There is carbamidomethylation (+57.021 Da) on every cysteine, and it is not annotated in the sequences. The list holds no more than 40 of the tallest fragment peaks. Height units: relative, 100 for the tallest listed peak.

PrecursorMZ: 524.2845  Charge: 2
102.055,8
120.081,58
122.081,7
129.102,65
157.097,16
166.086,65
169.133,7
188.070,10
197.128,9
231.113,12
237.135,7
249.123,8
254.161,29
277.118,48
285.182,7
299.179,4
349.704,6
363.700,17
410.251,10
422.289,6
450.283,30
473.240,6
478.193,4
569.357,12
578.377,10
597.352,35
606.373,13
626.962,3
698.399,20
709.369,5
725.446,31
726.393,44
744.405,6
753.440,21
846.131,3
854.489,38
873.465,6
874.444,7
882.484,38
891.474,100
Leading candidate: GVPRPVFEF (almost certain, 99%)
Modified residues: none
Formula: C51H74N12O12
Mass error: -0.4 ppm
Bonds covered: 5 of 8
Species: Caenorhabditis elegans
Peptide ends: one end was not made by the enzyme
Residues the ladder does not order: G1-V2, P3-R4, P5-V6
Peak assignments:
891.47  y(7)
129.10  a(2)
166.09  y(1)
120.08  imm. F
277.12  y(2)-H2O
726.39  internal PRPVFE
854.49  a(8)
882.48  b(8)
597.35  internal PRPVF
725.45  a(7)
450.28  internal VPRP
254.16  internal PR
753.44  b(7)
157.10  b(2)
606.37  b(6)
578.38  a(6)
410.25  b(4)
197.13  internal VP
102.06  imm. E
874.44  y(7)-NH3
169.13  internal VP-CO
473.24  internal PVFE
873.47  y(7)-H2O

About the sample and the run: Sample source (organism): Caenorhabditis elegans. The protease used was chymotrypsin.